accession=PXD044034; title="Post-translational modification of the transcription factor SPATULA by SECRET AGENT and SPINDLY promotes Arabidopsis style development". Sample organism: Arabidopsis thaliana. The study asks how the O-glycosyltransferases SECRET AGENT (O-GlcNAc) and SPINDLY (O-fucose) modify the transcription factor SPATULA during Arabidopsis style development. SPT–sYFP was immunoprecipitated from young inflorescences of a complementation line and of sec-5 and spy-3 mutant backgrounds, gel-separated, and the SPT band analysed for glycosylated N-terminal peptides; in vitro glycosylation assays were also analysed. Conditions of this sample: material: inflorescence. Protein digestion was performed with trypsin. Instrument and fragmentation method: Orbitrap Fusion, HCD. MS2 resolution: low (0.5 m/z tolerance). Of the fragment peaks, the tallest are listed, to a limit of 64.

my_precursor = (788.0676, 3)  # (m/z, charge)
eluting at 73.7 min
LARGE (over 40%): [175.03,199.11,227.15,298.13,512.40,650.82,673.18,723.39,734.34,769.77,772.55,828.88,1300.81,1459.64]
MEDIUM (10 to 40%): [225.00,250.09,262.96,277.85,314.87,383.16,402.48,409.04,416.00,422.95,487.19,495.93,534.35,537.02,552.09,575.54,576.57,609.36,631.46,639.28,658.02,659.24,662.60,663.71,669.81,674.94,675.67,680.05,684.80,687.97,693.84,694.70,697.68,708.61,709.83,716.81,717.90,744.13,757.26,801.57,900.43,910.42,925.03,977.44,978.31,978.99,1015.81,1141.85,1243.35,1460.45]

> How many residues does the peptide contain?
Length: 20 residues.

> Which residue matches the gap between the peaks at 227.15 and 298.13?
Spacing 70.98 -> alanine (A), residue mass 71.04.

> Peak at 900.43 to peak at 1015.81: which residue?
The two peaks differ by 115.38; this matches aspartate (D), residue mass 115.03.

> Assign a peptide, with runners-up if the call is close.
LLAMNYINEGLDDKLFEAHR
Confidence in the match: near certain
Not ruled out: n/a

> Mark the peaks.
175.03 -> y1 | 199.11 -> a2 | 227.15 -> b2 | 298.13 -> b3 | 383.16 -> y3 | 512.40 -> y4 | 650.82 -> y11++ | 659.24 -> y5 | 772.55 -> y6 or y13++ | 801.57 -> b7-H2O | 828.88 -> y14++ | 900.43 -> y7 | 910.42 -> y15++ | 1015.81 -> y8 | 1300.81 -> y11

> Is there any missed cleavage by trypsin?
Total missed: 1 (after K14).

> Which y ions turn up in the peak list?
y1, y3, y4, y5, y7, y8, y11, y14 and y15.

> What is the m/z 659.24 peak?
The peak at m/z 659.24 belongs to y5, i.e. the last 5 residues (FEAHR), charge 1+.